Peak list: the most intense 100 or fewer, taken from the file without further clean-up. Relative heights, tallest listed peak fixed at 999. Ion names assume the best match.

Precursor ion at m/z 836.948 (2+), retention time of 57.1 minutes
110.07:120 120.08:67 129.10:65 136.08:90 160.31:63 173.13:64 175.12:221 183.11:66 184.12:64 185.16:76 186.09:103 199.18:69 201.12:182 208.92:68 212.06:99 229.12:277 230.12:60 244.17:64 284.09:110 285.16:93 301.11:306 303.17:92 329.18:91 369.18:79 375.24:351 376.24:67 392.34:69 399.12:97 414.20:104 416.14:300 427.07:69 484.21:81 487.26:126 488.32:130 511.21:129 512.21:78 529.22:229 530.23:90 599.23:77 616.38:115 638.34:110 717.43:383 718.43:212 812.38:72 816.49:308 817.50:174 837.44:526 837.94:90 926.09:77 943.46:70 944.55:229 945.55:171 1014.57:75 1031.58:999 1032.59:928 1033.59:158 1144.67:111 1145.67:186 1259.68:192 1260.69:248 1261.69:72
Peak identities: 175.12 is y1, 375.24 is y3, 488.32 is y4, 616.38 is y5, 717.43 is y6, 816.49 is y7, 944.55 is y8, 1031.58 is y9, 1144.67 is y10, 229.12 is b2, 414.20 is b4, 529.22 is b5, 1014.57 is y9-17, 511.21 is b5-18, 201.12 is a2, 186.09 is int(GQ), 301.11 is int(DGQ), 329.18 is int(ISQ), 416.14 is int(DGQD), 376.24 is y3 iso1, 530.23 is b5 iso1, 718.43 is y6 iso1, 817.50 is y7 iso1, 945.55 is y8 iso1, 1032.59 is y9 iso1, 1033.59 is y9 iso2
Call: IDGQDISQVTQISLR (prob. 99%)
Modified residues: none | Calculated mass: 1671.8792 Da

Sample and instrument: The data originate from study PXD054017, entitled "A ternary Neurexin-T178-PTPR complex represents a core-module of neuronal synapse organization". Species in the dataset: Mus musculus and Rattus norvegicus. Digestion of the proteins employed trypsin.